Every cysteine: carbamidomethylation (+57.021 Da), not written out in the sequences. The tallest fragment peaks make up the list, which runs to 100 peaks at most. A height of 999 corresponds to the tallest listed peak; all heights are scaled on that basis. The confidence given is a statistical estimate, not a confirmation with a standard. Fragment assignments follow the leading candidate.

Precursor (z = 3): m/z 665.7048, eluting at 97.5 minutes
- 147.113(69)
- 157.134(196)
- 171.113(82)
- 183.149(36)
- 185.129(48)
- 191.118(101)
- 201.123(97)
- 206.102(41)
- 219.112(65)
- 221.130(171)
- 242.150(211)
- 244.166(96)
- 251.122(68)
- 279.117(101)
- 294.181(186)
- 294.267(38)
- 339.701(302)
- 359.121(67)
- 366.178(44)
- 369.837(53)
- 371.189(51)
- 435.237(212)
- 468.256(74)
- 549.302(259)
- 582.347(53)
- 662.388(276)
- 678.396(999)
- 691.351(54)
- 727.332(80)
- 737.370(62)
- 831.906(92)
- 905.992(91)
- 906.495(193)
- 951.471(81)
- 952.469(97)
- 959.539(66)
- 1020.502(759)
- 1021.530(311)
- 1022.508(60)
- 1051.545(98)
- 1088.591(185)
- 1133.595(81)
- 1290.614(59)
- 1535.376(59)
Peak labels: 147.113 is y1; 244.166 is y2; 191.118 is y3^2; 468.256 is y4; 678.396 is y6; 339.701 is y6^2; 906.495 is y8; 1021.530 is y9; 905.992 is y17^2; 185.129 is b2; 662.388 is b7; 157.134 is a2; 201.123 is int. LS; 242.150 is int. IQ; 294.181 is int. PPV; 359.121 is int. QDD; 435.237 is int. PLSH; 549.302 is int. PPVPSA
Proposed peptide: ALPPVPSAIQDDIPLSHPK
Certainty: almost certain
Alternatives: n/a
Mods: none
Monoisotopic mass: 1994.0837 Da
Error: +4.5 ppm
Share of listed intensity explained: 59%
Neutral mass: 1994.093 Da

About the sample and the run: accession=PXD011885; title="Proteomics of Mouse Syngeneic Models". The sample analysed here came from Mus musculus. Ten commonly used mouse syngeneic tumor models were characterised by proteomics, alongside genomics and transcriptomics, to compare them with human tumors for immuno-oncology model selection. Cells grown in vitro and tumors grown in immunocompetent strain-matched mice were split into membrane-enriched and soluble fractions. These runs are membrane fractions, one per model. Sample conditions: strain: EL4; tumor type: T cell lymphoma; extract: membrane-enriched fraction. Cleaved with trypsin. Measured on Q Exactive (HCD).